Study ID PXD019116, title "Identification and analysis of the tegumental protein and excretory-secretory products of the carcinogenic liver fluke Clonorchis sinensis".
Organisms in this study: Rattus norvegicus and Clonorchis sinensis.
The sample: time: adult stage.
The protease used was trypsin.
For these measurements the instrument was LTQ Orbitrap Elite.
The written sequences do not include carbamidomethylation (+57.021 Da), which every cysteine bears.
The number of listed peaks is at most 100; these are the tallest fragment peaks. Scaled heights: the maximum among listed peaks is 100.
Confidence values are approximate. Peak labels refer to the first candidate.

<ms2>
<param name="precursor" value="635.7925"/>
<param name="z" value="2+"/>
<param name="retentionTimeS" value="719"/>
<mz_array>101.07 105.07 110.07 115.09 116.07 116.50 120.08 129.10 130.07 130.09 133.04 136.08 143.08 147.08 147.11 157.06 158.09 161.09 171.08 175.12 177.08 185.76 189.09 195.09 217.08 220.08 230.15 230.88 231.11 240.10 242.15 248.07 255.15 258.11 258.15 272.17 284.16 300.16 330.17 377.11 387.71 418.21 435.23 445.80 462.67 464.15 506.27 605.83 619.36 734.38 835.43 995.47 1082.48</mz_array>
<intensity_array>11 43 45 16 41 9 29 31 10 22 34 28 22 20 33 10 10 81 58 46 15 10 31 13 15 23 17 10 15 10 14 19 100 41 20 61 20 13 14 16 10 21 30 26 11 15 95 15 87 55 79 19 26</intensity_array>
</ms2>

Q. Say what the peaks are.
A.
- 255.15: y2-NH3
- 506.27: y4
- 619.36: y5
- 161.09: a2
- 835.43: y7
- 272.17: y2
- 171.08: b2-H2O
- 734.38: y6
- 175.12: y1
- 258.11: b3-H2O
- 133.04: immonium C(cam)
- 189.09: b2
- 435.23: y3
- 136.08: immonium Y
- 1082.48: y9
- 220.08: internal SC-CO
- 418.21: y3-NH3
- 995.47: y8
- 248.07: internal SC
- 377.11: internal CTD
- 464.15: internal SCTD
- 217.08: internal TD
- 330.17: internal TDI
- 300.16: internal DIA
- 158.09: y1-NH3

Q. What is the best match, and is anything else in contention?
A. TSSCTDIAYPR - near certain, 99%